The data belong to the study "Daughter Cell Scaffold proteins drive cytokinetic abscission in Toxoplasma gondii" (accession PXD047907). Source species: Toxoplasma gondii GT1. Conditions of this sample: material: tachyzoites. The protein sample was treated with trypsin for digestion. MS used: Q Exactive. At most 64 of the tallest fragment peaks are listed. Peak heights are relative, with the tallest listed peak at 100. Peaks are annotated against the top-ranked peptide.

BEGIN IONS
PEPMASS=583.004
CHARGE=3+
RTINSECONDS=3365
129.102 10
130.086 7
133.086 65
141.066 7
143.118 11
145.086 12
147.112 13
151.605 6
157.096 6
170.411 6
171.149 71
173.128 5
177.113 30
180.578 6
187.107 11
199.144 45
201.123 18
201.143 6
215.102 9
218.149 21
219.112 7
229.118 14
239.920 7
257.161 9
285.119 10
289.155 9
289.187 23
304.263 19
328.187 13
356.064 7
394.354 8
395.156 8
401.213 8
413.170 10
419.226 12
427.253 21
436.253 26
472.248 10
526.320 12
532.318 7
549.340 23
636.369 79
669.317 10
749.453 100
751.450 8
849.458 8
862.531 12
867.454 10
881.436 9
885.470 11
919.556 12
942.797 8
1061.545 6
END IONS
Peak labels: 129.102 = y1-H2O, 130.086 = y1-NH3, 147.112 = y1, 157.096 = int VG, 171.149 = a2, 187.107 = int DV-CO, 199.144 = b2, 201.123 = y2-NH3, 215.102 = int DV, 218.149 = y2, 219.112 = int FA, 229.118 = int LD, 289.187 = y3, 328.187 = int VLD, 419.226 = y4-NH3, 427.253 = b4, 436.253 = y4, 526.320 = b5, 532.318 = y5-NH3, 549.340 = y5, 636.369 = y6, 749.453 = y7, 862.531 = y8, 867.454 = b10-H2O, 885.470 = b10, 919.556 = y9
Peptide matches:
#1 VVLDVGSGTGILSLFAAK - 99%
Elemental formula: C80H135N19O24; Share of listed intensity explained: 66%; Cleavages seen: 12 of 17; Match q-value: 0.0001; Source protein: Histone arginine methyltransferase PRMT1 (TGGT1_219520, A0A125YYW7); Protein positions: 110-127; Taxon: Toxoplasma gondii; Measured neutral mass: 1745.990 Da